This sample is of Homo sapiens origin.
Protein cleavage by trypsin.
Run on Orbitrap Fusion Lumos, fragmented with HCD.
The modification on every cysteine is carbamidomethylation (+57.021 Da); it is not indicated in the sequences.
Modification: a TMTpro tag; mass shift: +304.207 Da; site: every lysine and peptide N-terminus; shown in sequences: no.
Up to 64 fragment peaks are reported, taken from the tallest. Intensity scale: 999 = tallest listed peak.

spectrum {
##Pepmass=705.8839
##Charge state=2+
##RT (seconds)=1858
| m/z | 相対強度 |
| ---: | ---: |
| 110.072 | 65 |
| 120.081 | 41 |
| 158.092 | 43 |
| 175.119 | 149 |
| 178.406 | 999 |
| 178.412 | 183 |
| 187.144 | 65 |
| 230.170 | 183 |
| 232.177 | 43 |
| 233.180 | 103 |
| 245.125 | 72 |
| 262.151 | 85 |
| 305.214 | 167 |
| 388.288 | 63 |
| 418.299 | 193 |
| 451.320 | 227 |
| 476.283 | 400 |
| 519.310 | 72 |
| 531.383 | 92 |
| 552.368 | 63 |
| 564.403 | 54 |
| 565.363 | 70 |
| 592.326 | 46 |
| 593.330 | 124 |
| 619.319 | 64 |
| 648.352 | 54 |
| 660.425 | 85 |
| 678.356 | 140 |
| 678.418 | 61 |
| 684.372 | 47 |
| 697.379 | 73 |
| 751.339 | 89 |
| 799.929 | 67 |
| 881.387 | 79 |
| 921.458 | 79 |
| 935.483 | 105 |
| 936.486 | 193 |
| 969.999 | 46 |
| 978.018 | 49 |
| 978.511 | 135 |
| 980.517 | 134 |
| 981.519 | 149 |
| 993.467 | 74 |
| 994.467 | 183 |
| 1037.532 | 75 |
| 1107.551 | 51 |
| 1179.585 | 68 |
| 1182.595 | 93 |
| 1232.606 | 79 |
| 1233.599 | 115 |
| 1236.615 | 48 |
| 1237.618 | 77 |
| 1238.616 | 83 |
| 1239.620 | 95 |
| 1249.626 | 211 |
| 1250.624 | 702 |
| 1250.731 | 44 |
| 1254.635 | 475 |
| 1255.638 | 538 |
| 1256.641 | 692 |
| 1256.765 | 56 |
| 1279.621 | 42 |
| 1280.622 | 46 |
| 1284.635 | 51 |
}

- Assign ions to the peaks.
  175.119 = y1 +R, 262.151 = y2 +S, 476.283 = y4 +TL, 751.339 = y6 +CD, 993.467 = y8 +IE, 418.299 = b1 +L, 531.383 = b2 +I, 660.425 = b3 +E, 935.483 = b5 +CD, 158.092 = y1-17, 245.125 = y2-17, 305.214 = cleaved tag

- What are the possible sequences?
  LIECDTLSR (prob. 0.99)

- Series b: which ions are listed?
  b1, b2, b3 and b5.

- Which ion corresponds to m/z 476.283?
  m/z 476.283: y4, the last 4 residues (TLSR), charge 1+.